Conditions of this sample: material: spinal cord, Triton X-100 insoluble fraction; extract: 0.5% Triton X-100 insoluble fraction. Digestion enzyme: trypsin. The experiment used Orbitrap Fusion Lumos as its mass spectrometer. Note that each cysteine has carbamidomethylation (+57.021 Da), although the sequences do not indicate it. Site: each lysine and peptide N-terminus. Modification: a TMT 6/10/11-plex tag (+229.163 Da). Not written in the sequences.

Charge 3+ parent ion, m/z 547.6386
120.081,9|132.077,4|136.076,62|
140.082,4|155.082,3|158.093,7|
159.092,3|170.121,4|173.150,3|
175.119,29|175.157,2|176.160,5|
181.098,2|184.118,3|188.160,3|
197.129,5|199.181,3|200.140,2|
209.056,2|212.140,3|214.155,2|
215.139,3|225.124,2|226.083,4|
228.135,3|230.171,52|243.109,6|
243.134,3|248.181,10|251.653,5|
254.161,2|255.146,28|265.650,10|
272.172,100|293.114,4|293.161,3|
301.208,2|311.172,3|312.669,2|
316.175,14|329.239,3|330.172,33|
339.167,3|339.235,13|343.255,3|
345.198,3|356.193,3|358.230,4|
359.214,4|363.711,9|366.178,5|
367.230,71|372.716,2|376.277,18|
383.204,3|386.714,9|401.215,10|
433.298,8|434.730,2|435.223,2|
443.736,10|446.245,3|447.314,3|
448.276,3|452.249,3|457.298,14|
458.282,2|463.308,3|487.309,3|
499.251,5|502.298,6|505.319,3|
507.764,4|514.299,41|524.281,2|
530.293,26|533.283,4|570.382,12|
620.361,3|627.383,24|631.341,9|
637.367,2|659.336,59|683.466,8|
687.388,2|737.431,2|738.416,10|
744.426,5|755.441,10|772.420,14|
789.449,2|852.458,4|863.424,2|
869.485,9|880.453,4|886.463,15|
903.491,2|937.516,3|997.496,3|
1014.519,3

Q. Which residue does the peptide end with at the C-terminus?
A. Arginine [R].

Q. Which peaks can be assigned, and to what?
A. immonium Y at 136.076, y1-NH3 at 158.093, y1 at 175.119, b1++ at 184.118, internal-LN-CO at 200.140, internal-EL-CO at 215.139, internal-EL-H2O at 225.124, internal-LN at 228.135, whole tag at 230.171, internal-NQ at 243.109, internal-EL at 243.134, y2-H2O at 254.161, y2-NH3 at 255.146, b2++ at 265.650, y2 at 272.172, internal-YE at 293.114, b3++ at 330.172, a1 at 339.235, internal-LNQ at 356.193, b1 at 367.230, y3-H2O at 383.204, b4++ at 386.714, y3 at 401.215, b5-H2O++ at 434.730, b5-NH3++ at 435.223, b5++ at 443.736, b6-NH3++ at 499.251, a2 at 502.298, b6++ at 507.764, y4 at 514.299, b2 at 530.293, y5 at 627.383, a3 at 631.341, b3 at 659.336, y6-H2O at 737.431, y6-NH3 at 738.416, a4 at 744.426, y6 at 755.441, b4 at 772.420, y7-NH3 at 852.458, y7 at 869.485, b5 at 886.463, b6-NH3 at 997.496, b6 at 1014.519

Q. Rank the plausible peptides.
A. HYELNQLLEPR
Estimated probability: 99%

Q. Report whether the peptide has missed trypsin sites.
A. None present.

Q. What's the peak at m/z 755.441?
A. The annotation at m/z 755.441 is y6, which stands for the last 6 residues (QLLEPR), charge 1+.